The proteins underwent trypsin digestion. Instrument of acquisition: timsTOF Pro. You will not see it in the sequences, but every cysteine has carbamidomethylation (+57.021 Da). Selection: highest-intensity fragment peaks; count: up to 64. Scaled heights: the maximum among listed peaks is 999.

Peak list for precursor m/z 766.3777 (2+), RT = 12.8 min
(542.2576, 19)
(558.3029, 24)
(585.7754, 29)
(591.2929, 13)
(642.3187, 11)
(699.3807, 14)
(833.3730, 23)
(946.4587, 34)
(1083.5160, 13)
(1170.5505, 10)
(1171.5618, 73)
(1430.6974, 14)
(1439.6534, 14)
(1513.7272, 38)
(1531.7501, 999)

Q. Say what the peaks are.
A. {"833.3730": "y7", "946.4587": "y8 +I", "1083.5160": "y9 +H", "542.2576": "y9^2+", "1170.5505": "y10 +S", "585.7754": "y10^2+", "642.3187": "y11^2+ +L", "1430.6974": "y12 +F", "699.3807": "b6", "1171.5618": "b10", "1531.7501": "parent"}

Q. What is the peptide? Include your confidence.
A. TFLSHINETQADR
Conf.: 99%

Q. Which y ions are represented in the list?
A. y7, y8, y9, y10, y11 and y12.